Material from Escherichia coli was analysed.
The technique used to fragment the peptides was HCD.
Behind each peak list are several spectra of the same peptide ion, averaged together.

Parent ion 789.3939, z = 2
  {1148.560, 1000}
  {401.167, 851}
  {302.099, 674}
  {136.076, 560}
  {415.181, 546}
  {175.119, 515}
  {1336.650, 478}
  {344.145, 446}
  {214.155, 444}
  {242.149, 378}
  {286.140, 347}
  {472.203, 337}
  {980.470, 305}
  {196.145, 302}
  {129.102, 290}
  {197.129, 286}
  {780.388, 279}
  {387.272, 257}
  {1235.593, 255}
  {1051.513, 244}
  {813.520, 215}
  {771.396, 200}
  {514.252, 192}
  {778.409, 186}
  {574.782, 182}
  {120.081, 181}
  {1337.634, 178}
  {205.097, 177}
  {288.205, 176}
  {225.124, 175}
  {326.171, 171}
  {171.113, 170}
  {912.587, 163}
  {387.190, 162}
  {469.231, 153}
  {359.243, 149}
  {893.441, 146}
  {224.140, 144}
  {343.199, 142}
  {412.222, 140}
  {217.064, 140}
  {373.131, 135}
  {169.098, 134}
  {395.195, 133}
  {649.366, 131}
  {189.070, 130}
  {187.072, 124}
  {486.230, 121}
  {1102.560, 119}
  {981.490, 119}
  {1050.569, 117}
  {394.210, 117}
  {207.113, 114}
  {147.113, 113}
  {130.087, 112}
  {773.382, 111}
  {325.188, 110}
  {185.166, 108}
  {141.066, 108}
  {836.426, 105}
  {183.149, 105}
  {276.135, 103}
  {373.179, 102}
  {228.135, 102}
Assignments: 175.119 y1 +R | 387.272 y3 +LV | 649.366 y5 +FD | 778.409 y6 +E | 893.441 y7 +D | 980.470 y8 +S | 1051.513 y9 +A | 1148.560 y10 +P | 574.782 y10^2 | 1235.593 y11 +S | 1336.650 y12 +T | 242.149 b2 +QL | 343.199 b3 +T | 224.140 b2-H2O | 225.124 b2-NH3 | 325.188 b3-H2O | 326.171 b3-NH3 | 412.222 b4-H2O | 214.155 a2 | 780.388 parent-H2O^2 | 286.140 internal TSP | 120.081 imm(F) | 1337.634 y12 isotope
Suggested sequence: QLTSPASDEFDLVR - 99%
Modifications: none
Protein match: Sulfurtransferase TusD (tusD, P45532)
Protein positions: 49-62
Protein's organism: Escherichia coli
Order not shown by the fragments: Q1-L2, F10-D11, L12-V13